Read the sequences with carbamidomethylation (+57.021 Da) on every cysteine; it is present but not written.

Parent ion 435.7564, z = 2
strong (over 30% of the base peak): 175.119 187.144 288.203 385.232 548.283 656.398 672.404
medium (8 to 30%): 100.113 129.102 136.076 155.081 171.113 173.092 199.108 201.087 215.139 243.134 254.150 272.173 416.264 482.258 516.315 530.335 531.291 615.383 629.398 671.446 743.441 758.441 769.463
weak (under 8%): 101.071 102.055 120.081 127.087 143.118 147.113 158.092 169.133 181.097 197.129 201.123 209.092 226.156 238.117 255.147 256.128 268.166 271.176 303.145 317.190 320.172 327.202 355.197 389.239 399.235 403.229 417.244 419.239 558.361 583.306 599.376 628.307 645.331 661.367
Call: TPGVLDIR [0.99]
Modifications: none
Precursor mass error: +1.4 ppm
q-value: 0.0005
From protein: AsnC family protein (C7S16_2725, A0AAW9D1W9)
Protein positions: 132-139
Residues whose order the peaks leave open: none
Identified fragments: 175.119 y1, 288.203 y2, 403.229 y3, 516.315 y4, 615.383 y5, 672.404 y6, 769.463 y7, 385.232 y7++, 199.108 b2, 256.128 b3, 355.197 b4, 583.306 b6, 158.092 y1-NH3, 271.176 y2-NH3, 181.097 b2-H2O, 238.117 b3-H2O, 171.113 a2, 327.202 a4, 127.087 int. PG-CO, 155.081 int. PG, 254.150 int. PGV, 482.258 int. PGVLD

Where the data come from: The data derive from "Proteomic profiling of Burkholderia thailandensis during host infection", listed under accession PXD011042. Species in the dataset: Homo sapiens and Burkholderia thailandensis. Experimental condition: extract: total lysate (input); fraction: gel band 9. Cleaved with trypsin. Acquired on Q Exactive.